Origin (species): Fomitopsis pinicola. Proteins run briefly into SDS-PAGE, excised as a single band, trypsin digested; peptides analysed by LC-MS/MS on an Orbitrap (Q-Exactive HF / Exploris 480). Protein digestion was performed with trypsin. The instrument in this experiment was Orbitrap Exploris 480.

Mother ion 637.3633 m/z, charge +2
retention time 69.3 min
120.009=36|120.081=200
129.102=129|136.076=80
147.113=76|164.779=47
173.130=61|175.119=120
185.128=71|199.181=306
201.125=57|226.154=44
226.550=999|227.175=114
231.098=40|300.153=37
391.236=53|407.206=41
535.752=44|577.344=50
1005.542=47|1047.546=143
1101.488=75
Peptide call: ILADNGLSVIMK
Match confidence: fairly confident, 90%
Alternative assignments: none in contention
PTMs: none | Elemental formula: C56H100N14O17S | Share of listed intensity explained: 32% | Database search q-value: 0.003 | Source protein: Amidohydrolase-related domain-containing protein (FOMPIDRAFT_1128965, S8FFQ5) | Location: 363-374
Fragment ions: {"y_1-H2O": 129.102, "y_1": 147.113, "a_2": 199.181, "b_2": 227.175, "internal LAD": 300.153, "y_3": 391.236, "y_5": 577.344, "y_10": 1047.546}